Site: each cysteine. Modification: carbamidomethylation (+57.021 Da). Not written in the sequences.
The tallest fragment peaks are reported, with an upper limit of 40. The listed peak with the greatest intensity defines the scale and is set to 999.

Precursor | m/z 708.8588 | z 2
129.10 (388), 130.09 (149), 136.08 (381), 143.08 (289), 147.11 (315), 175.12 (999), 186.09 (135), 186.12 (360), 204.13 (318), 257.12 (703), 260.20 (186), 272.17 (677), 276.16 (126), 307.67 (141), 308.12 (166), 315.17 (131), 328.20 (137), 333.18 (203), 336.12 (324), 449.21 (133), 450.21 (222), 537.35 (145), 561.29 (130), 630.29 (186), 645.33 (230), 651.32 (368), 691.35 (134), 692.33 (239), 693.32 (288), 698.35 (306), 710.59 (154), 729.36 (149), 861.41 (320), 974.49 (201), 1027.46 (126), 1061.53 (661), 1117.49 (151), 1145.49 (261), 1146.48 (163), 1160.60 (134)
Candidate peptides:
- AANVSLYHEVEGK (99%)
Mods: none; Chemical formula: C62H97N17O21; Calculated monoisotopic mass: 1415.7045 Da; Error: -1.0 ppm; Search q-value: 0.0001; Observed mass: 1415.703 Da
Annotation:
y1	147.11
y2	204.13
y3	333.18
y5	561.29
y6	698.35
y7	861.41
y8	974.49
y9	1061.53
y10	1160.60
b2	143.08
b3	257.12
y1-H2O	129.10
y1-NH3	130.09
y2-H2O	186.12
y3-H2O	315.17
imm. Y	136.08

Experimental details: The sample: organism: Metallosphaera javensis; material: whole cells; treatment: none (host monoculture). Protease: trypsin. The instrument in this experiment was Orbitrap Exploris 480; ions were fragmented by HCD.